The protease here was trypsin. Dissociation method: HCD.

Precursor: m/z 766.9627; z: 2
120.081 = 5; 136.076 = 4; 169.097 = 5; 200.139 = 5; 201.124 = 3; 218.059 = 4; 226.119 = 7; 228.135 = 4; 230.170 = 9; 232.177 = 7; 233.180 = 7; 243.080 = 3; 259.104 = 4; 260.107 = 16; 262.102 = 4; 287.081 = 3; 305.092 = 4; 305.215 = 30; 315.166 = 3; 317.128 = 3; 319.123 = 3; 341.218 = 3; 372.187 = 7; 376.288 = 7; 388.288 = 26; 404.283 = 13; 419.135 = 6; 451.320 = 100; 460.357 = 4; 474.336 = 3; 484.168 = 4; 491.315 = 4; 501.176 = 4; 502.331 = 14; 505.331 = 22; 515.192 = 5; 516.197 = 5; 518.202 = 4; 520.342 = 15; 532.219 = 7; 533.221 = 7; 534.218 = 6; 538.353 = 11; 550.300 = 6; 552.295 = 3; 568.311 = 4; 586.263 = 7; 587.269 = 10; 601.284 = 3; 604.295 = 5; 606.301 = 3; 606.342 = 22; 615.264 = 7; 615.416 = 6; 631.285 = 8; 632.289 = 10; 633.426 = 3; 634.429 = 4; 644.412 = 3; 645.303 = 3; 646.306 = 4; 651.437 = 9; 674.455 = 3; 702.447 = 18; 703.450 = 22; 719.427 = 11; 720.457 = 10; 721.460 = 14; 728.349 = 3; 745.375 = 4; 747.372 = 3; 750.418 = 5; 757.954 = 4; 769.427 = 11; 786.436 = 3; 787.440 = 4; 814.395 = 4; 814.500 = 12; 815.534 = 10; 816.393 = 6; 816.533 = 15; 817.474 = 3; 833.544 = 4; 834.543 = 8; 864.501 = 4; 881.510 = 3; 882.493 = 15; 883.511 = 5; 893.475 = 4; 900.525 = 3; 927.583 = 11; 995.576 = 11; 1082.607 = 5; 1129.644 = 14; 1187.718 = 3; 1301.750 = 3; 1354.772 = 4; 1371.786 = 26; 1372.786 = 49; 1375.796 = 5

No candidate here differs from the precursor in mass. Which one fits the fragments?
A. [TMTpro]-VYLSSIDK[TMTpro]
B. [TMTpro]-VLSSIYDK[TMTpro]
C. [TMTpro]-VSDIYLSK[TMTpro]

C, [TMTpro]-VSDIYLSK[TMTpro].

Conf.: high
Fragment annotation: 136.076 is imm Y; 305.215 is intact tag; 376.288 is a1; 404.283 is b1; 451.320 is y1; 491.315 is b2; 520.342 is y2-H2O; 538.353 is y2; 606.342 is b3; 633.426 is y3-H2O; 651.437 is y3; 719.427 is b4; 757.954 is parent-H2O 2+; 814.500 is y4; 882.493 is b5; 927.583 is y5; 995.576 is b6; 1082.607 is b7; 1129.644 is y7